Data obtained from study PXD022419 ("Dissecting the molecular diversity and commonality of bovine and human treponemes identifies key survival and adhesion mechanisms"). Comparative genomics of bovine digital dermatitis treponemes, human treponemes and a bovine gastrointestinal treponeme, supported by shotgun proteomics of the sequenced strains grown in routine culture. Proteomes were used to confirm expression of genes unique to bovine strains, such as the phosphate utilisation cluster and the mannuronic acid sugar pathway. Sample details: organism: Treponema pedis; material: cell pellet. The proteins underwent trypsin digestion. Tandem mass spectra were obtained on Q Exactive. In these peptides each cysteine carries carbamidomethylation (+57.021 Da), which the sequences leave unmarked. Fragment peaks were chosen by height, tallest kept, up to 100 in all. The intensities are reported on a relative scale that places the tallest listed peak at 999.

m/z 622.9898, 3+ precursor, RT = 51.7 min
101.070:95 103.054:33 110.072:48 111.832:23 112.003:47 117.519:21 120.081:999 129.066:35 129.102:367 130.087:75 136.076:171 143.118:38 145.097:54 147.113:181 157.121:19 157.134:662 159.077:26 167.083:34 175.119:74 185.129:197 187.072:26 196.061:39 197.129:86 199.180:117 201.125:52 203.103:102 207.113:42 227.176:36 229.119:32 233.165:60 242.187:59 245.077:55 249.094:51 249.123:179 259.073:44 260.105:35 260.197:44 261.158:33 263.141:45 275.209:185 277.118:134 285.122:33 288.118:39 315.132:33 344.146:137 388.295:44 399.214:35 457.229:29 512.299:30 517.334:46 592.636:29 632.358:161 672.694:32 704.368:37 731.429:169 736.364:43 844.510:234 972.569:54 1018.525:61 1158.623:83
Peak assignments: 101.070 is immonium Q, 120.081 is immonium F, 129.102 is y1-H2O+, 130.087 is y1-NH3+, 147.113 is y1+, 157.134 is a2+, 159.077 is TG internal, 185.129 is b2+, 187.072 is GE internal, 233.165 is LF-CO internal, 242.187 is IK internal, 245.077 is DE internal, 249.123 is FE-CO internal, 261.158 is LF internal, 275.209 is y2+, 277.118 is FE internal, 288.118 is TGE internal, 315.132 is GEQ internal, 344.146 is VDE internal, 388.295 is y3+, 457.229 is IVDE internal, 517.334 is y4+, 632.358 is y5+, 731.429 is y6+, 844.510 is y7+, 972.569 is y8+, 1158.623 is y10+
Match: ALFEM[Oxidation]TGEQIVDEIKK
Probability: 0.99
Formula: C82H135N19O28S
Precursor error: +1.7 ppm
Bond coverage: 10 of 15
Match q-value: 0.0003
From protein: NADH dehydrogenase (Quinone) (TPE_0918, S6A890)
Residues whose order the peaks leave open: A1-L2, F3-T6, G7-E8